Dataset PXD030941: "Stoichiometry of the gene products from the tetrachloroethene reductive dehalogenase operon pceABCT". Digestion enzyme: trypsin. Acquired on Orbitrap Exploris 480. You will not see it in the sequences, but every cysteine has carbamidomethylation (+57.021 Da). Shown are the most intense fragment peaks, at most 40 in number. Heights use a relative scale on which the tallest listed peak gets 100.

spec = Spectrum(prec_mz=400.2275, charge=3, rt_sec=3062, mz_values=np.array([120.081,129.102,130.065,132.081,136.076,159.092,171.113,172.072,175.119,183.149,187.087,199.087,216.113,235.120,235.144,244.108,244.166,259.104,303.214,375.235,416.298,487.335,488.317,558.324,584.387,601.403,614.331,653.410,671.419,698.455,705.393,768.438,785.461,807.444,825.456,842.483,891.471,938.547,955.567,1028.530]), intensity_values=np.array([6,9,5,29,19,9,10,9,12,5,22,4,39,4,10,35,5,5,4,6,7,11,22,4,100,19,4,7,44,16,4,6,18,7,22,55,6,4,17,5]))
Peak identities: y1 175.12; y2 303.21; y3 416.30; y4 487.34; y5 584.39; y6 671.42; y7 785.46; y8 842.48; y9 955.57; b2 244.11; y6-H2O 653.41; y7-NH3 768.44; y8-NH3 825.46; y9-NH3 938.55; a2 216.11; int LG 171.11; int GN 172.07; int GNS 259.10; immonium W 159.09
Possible sequences:
1) GWLGNSPALKR, very strong
PTMs: none
Molecular formula: C54H87N17O14
Theoretical neutral mass: 1197.6618 Da
Precursor mass error: -1.0 ppm
Residues the ladder does not order: G1-W2